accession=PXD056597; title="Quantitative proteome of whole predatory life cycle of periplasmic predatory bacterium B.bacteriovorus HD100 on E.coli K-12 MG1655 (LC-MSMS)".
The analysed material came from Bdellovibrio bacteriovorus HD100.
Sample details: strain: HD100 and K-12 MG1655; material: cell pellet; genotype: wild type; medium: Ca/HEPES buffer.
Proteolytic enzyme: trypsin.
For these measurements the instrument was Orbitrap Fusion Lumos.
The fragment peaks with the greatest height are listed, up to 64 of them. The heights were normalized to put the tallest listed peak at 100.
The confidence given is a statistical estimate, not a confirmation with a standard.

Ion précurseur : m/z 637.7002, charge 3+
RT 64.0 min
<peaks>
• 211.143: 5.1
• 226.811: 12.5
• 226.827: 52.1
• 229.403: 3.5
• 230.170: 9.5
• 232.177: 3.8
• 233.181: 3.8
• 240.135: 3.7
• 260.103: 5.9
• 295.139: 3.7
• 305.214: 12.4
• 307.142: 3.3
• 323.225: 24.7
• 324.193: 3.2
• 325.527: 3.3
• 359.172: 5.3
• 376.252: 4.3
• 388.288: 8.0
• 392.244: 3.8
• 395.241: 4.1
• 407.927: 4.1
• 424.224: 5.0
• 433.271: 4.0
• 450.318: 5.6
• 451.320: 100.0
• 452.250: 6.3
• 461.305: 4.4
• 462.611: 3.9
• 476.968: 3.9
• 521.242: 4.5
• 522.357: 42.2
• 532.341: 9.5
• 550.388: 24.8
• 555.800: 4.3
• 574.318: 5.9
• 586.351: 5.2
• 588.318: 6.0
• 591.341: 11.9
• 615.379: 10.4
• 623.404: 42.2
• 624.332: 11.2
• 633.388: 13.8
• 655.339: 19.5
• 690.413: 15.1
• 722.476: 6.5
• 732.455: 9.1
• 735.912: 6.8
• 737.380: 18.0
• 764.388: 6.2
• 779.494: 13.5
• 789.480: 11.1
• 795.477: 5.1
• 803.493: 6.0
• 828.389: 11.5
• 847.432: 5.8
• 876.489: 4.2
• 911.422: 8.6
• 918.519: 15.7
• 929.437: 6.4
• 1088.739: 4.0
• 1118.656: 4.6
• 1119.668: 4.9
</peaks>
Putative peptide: [+304.2071]-AGVTVADPTNMVK[+304.2071] (confidence 99%)
Mods: a TMTpro tag on the N-terminus and a TMTpro tag on K13
Calculated monoisotopic mass: 1910.0792 Da
Backbone bonds with an ion: 10 of 12
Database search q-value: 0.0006
Source protein: Acriflavin resistance protein (acrD, Q6MP63)
Residues: 249-261
Observed mass: 1910.079 Da
Residues the ladder does not order: P8-T9, N10-M11
Explained peaks: 451.32 = y1 | 550.39 = y2 | 918.52 = b7 | 633.39 = b4 | 305.21 = cleaved tag | 615.38 = b4-H2O | 532.34 = b3 | 732.46 = b5 | 803.49 = b6 | 795.48 = y4 | 376.25 = b1 | 433.27 = b2